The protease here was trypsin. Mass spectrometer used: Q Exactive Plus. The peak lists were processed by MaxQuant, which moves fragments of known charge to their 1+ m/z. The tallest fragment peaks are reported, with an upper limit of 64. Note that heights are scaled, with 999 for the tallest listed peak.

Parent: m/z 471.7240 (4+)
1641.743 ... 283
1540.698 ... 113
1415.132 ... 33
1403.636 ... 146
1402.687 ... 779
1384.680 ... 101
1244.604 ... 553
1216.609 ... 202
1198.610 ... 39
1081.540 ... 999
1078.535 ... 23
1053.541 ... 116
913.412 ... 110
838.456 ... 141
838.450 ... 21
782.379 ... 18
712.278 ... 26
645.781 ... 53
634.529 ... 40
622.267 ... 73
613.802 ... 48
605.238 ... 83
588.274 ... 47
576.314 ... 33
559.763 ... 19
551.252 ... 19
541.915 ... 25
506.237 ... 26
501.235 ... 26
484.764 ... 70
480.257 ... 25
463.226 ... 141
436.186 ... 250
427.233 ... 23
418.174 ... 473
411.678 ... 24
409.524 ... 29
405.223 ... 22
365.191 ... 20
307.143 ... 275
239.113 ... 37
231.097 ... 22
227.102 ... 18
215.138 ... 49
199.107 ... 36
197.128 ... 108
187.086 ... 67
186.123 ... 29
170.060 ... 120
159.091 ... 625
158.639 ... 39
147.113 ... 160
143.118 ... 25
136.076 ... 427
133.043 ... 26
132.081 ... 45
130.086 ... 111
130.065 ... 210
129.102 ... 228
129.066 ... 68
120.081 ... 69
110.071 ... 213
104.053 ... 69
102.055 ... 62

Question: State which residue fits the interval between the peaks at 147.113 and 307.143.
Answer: A gap of 160.030 fits cysteine (C) with carbamidomethylation, residue mass 160.031.

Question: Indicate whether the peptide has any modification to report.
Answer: Yes, it has carbamidomethylation on C13.

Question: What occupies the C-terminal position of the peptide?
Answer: The residue is lysine (K).

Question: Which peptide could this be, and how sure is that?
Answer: ELTHIYRGEYWEC[+57.0215]K
ID confidence: 99%

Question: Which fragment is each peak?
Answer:
102.06 → a(1)
110.07 → imm. H
129.10 → y(1)-H2O
130.09 → y(1)-NH3
133.04 → imm. C(cam)
136.08 → imm. Y
147.11 → y(1)
159.09 → imm. W
215.14 → a(2)
239.11 → internal-TH
307.14 → y(2)
418.17 → y(3)-H2O
436.19 → y(3)
463.23 → b(4)-H2O
506.24 → internal-YRGE
576.31 → b(5)-H2O
605.24 → y(4)-NH3
622.27 → y(4)
645.78 → y(9)^2+
1081.54 → b(9)-H2O
1244.60 → b(10)-H2O
1403.64 → y(10)
1540.70 → y(11)
1641.74 → y(12)

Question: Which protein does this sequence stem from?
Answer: Oxysterol-binding protein 1 (OSBP, P22059), residues 782 to 795.

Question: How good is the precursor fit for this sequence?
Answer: The m/z calculates to 471.7241, so the error is -0.2 ppm.

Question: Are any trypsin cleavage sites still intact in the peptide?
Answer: 1 in total, after R7.

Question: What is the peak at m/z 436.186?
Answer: Ion: y(3). m/z: 436.186. Corresponds to the last 3 residues (ECK), charge 1+.